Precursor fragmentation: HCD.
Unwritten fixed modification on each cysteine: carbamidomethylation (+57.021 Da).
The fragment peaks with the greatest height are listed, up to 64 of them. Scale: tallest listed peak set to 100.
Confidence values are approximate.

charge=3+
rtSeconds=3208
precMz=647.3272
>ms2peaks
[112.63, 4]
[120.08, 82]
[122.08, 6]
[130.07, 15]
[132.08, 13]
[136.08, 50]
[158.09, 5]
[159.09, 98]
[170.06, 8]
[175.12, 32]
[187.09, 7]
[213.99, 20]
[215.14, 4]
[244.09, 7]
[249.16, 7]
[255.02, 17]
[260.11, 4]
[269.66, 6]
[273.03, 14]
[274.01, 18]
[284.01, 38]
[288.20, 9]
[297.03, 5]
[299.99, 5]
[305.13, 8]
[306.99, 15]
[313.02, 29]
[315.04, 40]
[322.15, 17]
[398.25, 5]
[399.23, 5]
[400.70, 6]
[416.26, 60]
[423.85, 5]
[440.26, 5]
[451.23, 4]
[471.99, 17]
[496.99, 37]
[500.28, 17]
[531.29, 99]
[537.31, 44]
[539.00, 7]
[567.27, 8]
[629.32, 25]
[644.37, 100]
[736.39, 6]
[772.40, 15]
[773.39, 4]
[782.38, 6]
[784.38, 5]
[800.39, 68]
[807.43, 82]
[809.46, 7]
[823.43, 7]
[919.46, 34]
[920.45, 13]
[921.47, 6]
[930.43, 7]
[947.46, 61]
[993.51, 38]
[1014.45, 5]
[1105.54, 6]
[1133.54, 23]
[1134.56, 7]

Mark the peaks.
644.37 y_5, 531.29 y_4, 159.09 imm. W, 120.08 imm. F, 807.43 y_6, 800.39 b_7, 947.46 b_8, 416.26 y_3, 136.08 imm. Y, 993.51 y_7, 919.46 a_8, 175.12 y_1, 629.32 b_5, 1133.54 b_9, 500.28 b_4, 772.40 a_7, 288.20 y_2, 567.27 b_9(2+), 930.43 b_8-NH3, 244.09 int(EN), 400.70 b_7(2+), 1105.54 a_9, 782.38 b_7-H2O, 399.23 y_3-NH3, 158.09 y_1-NH3, 215.14 int(LT)

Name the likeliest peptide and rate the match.
- RLTEENGFWYLDQIR (confidence 0.99)

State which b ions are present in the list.
b4, b5, b7, b8 and b9.

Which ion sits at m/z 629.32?
Ion: b_5. m/z: 629.32. Corresponds to the first 5 residues (RLTEE), charge 1+.